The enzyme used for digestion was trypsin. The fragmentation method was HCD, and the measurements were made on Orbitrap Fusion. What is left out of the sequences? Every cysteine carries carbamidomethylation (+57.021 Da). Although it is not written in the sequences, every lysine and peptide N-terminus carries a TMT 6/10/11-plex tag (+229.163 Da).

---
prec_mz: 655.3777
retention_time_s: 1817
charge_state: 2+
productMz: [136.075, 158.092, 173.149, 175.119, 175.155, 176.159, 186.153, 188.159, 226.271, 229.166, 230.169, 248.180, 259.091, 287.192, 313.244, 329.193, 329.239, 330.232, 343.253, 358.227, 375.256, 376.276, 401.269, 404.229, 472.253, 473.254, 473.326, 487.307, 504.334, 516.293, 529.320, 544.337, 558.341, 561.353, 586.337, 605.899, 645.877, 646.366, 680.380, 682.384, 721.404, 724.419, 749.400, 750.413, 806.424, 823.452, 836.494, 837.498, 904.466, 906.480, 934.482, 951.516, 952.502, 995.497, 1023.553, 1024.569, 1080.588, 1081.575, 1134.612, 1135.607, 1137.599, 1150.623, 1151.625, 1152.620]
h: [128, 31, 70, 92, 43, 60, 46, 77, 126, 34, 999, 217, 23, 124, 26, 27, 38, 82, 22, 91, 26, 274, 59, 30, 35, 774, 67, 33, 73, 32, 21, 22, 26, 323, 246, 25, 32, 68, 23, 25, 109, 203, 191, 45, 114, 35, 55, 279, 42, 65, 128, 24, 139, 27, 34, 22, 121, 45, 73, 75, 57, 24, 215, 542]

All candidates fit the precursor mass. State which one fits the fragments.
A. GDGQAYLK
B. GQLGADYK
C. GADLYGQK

It is C, GADLYGQK. Count of matched b and y ions: 4 for A, 4 for B and 13 for C.

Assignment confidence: 99%
Peak annotations:
376.276 → y(1)
504.334 → y(2)
561.353 → y(3)
724.419 → y(4)
837.498 → y(5)
1023.553 → y(7)
287.192 → b(1)
358.227 → b(2)
473.254 → b(3)
586.337 → b(4)
749.400 → b(5)
806.424 → b(6)
934.482 → b(7)
487.307 → y(2)-NH3
544.337 → y(3)-NH3
330.232 → a(2)
558.341 → a(4)
721.404 → a(5)
906.480 → a(7)
646.366 → precursor-H2O++
136.075 → imm Y
230.169 → intact tag